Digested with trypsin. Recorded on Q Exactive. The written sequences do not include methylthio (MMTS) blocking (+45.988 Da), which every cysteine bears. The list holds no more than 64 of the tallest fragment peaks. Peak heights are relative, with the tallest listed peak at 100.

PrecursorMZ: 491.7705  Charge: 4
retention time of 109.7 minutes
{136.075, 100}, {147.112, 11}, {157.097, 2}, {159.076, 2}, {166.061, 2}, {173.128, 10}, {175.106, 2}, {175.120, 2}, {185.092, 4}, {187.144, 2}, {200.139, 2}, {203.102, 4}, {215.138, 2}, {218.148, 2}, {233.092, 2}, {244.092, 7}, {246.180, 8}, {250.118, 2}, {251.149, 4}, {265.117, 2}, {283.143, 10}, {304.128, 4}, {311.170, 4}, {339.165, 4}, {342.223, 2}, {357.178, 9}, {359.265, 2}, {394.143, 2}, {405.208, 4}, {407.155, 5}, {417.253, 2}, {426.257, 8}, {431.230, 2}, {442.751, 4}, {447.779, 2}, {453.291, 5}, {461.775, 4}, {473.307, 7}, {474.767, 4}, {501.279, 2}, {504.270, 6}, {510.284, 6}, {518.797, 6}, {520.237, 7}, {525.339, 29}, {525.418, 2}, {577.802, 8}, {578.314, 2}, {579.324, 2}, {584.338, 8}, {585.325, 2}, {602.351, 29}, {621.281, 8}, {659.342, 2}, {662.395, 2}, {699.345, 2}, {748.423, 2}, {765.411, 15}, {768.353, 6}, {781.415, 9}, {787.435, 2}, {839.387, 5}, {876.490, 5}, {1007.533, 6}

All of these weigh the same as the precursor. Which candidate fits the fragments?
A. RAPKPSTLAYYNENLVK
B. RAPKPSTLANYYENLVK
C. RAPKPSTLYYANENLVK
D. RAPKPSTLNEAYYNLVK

The answer is B, RAPKPSTLANYYENLVK. Tally of matched b and y ions: 8 for A, 10 for B, 8 for C and 6 for D.

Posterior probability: 0.99
Labelled peaks:
136.075 imm Y
147.112 y1+
157.097 int(PS-CO)
185.092 int(PS)
187.144 int(TL-CO)
215.138 int(TL)
244.092 int(EN)
246.180 y2+
339.165 int(ENL-H2O)
357.178 int(ENL)
359.265 y3+
407.155 int(YEN)
417.253 b8-H2O++
426.257 b8++
453.291 b4+
461.775 b9++
473.307 y4+
510.284 b10-NH3++
518.797 b10++
520.237 int(YENL)
584.338 y5-H2O+
585.325 y5-NH3+
602.351 y5+
699.345 y12-NH3++
765.411 y6+
Probable co-eluting peptide: GTYFMDVHPPLAK (3+), giving b2+ 159.076, y2+ 218.148, y5+ 525.339, y6+ 662.395, y8+ 876.490, y9+ 1007.533